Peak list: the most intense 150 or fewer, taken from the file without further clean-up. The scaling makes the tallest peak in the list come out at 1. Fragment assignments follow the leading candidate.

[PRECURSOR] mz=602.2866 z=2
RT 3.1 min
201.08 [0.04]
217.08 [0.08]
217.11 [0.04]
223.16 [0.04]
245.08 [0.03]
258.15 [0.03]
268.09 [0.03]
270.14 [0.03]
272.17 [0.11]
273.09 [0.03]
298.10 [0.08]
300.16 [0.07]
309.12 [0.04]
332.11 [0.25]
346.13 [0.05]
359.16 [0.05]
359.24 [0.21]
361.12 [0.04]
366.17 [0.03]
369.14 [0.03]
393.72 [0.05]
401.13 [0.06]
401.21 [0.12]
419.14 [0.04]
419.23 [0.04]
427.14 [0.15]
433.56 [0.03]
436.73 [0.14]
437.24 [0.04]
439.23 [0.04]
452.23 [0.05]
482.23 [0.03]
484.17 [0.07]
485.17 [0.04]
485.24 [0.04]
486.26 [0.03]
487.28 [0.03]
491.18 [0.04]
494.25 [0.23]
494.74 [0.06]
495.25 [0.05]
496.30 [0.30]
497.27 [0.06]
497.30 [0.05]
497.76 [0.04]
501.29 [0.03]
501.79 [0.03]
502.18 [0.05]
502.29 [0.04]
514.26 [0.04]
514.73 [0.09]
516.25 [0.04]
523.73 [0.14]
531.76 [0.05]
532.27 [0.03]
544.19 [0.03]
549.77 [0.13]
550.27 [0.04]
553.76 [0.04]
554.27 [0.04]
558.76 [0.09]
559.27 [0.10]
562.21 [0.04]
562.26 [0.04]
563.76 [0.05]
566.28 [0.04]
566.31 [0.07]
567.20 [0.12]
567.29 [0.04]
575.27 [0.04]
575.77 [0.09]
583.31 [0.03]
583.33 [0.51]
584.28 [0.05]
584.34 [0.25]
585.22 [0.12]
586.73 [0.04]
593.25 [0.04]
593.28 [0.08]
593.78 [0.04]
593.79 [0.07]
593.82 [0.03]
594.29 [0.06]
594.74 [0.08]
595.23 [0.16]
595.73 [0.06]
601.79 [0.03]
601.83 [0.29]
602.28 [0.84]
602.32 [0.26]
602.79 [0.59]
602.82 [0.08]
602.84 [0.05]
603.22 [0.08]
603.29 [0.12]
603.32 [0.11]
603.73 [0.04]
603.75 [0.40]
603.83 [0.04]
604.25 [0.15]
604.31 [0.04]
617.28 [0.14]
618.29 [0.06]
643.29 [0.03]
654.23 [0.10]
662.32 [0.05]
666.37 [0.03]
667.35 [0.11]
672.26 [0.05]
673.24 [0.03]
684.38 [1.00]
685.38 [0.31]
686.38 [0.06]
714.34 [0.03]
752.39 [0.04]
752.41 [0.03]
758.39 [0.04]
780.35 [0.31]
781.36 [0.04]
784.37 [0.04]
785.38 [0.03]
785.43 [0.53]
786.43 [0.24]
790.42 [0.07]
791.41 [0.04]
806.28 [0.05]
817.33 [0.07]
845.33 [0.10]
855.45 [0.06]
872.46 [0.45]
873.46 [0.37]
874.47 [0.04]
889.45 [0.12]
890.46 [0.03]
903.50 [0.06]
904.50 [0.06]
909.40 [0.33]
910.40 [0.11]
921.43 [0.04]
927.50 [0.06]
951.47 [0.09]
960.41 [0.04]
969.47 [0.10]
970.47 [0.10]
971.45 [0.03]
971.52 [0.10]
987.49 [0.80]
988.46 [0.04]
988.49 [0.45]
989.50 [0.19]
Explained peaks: 359.24 y3; 496.30 y4; 583.33 y5; 684.38 y6; 785.43 y7; 872.46 y8; 436.73 y8(2+); 987.49 y9; 494.25 y9(2+); 558.76 y10(2+); 217.08 b2; 332.11 b3; 419.14 b4; 845.33 b8; 566.31 y5-NH3; 666.37 y6-H2O; 667.35 y6-NH3; 969.47 y9-H2O; 485.24 y9-H2O(2+); 549.77 y10-H2O(2+); 401.13 b4-H2O; 502.18 b5-H2O; 817.33 a8; 593.28 p-H2O(2+); 602.28 p(2+); 245.08 ED internal; 439.23 TSHL internal; 437.24 y8(2+)+i; 494.74 y9(2+)+i; 497.30 y4+i; 550.27 y10-H2O(2+)+i; 559.27 y10(2+)+i; 584.34 y5+i; 593.78 p-H2O(2+)+i; 602.79 p(2+)+i; 685.38 y6+i; 686.38 y6+2i; 786.43 y7+i; 873.46 y8+i; 970.47 y9-H2O+i; 988.49 y9+i; 989.50 y9+2i
Peptide: SEDSTTSHLAR (prob. 99%)
Elemental formula: C47H78N16O21; Calculated monoisotopic mass: 1202.5527 Da; Precursor mass error: +4.9 ppm; Explained intensity: 55%; Cleavages seen: 8 of 10; Neutral mass: 1202.559 Da

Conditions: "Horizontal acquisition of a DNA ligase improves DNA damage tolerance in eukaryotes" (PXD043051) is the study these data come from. Source species: Adineta vaga. Sample conditions: material: whole animal soluble protein extract. The digest was prepared with trypsin. The instrument used was timsTOF Pro.